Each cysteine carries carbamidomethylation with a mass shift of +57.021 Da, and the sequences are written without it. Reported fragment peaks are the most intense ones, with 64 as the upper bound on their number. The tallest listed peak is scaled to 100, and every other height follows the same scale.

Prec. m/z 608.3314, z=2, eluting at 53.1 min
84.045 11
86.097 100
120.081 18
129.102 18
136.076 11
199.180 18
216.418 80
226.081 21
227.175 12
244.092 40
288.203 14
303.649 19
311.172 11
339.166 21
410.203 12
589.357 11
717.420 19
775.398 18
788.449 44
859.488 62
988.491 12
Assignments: {"imm. E-H2O": 84.05, "imm. L/I": 86.10, "y1-H2O": 129.10, "b2-H2O": 226.08, "b2": 244.09, "b3-H2O": 339.17, "b4-H2O": 410.20, "y5": 589.36, "y6": 717.42, "y7": 788.45, "y8": 859.49}
Peptide: ENLAAQVETLK, 99%
Elemental formula: C52H90N14O19 | Precursor error: -2.0 ppm | Backbone bonds with an ion: 5 of 10 | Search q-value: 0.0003 | Measured neutral mass: 1214.648 Da | Residues the ladder does not order: E1-N2, V7-K11

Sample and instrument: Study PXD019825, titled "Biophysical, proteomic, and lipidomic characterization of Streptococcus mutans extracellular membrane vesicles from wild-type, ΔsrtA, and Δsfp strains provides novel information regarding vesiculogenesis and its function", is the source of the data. Source organism: Streptococcus mutans serotype C. Sample conditions: material: cytoplasmic membrane; medium: Terleckyj defined medium; genotype: sfp deletion. Enzyme used for proteolysis: trypsin. MS instrument: Q Exactive HF.